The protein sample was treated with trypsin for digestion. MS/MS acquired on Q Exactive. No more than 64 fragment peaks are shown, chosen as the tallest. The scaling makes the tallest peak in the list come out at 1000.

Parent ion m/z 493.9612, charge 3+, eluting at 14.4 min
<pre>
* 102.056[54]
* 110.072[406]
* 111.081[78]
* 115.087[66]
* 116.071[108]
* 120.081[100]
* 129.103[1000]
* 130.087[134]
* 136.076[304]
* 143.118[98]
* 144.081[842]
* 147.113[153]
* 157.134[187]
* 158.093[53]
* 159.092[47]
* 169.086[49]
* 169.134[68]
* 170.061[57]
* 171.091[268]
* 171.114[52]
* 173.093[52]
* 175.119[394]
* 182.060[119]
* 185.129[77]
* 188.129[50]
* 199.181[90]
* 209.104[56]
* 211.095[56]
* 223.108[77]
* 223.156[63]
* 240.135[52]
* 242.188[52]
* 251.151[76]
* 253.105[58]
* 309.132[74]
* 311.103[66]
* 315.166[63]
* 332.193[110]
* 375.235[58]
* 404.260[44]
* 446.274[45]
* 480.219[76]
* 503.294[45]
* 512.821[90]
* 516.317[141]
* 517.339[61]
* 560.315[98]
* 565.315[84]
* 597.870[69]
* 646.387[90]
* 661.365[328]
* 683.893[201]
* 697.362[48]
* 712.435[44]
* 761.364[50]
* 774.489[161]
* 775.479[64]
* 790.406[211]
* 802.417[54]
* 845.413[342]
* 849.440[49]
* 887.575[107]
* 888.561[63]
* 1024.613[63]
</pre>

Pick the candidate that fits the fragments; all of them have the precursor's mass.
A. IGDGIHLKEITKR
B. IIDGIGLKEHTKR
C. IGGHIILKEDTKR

A, IGDGIHLKEITKR.

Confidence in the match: 0.99
Fragment assignments: immonium H 110.072, y1 175.119, y12++ 683.893, y6 774.489, y7 887.575, a2 143.118, y5 646.387, y8++ 512.821, y10++ 597.870, y8 1024.613, y4 517.339, immonium E 102.056, y1-NH3 158.093, b2 171.114, y3 404.260